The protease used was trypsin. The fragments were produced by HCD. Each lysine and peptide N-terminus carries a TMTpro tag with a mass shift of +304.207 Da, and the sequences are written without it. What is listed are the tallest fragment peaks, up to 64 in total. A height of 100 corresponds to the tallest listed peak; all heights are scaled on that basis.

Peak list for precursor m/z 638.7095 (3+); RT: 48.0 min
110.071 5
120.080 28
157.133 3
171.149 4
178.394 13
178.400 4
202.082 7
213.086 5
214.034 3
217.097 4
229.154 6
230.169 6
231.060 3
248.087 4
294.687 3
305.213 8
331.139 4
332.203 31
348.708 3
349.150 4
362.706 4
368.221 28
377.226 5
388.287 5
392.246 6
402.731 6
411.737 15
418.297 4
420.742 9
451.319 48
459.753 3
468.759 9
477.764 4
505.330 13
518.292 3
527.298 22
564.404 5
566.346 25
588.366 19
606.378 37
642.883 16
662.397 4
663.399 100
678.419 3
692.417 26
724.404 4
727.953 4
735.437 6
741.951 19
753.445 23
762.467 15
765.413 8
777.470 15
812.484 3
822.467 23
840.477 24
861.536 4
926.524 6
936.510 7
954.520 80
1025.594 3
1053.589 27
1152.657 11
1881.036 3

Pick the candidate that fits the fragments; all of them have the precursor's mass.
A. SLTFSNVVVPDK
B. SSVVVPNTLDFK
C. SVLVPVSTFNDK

A
Matched b and y ions stand at 14 for A, 2 for B and 3 for C.

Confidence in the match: almost certain, 99%
Fragment annotation: immonium F at 120.080, internal SN at 202.082, internal PD at 213.086, cleaved tag at 305.213, internal FSN-H2O at 331.139, y3^2 at 332.203, internal FSN at 349.150, b1 at 392.246, y1 at 451.319, b2 at 505.330, y2 at 566.346, b3-H2O at 588.366, b3 at 606.378, y3 at 663.399, b4-H2O at 735.437, b4 at 753.445, y4 at 762.467, a5 at 812.484, b5-H2O at 822.467, b5 at 840.477, y5 at 861.536, a6 at 926.524, b6-H2O at 936.510, b6 at 954.520, a7 at 1025.594, b7 at 1053.589, b8 at 1152.657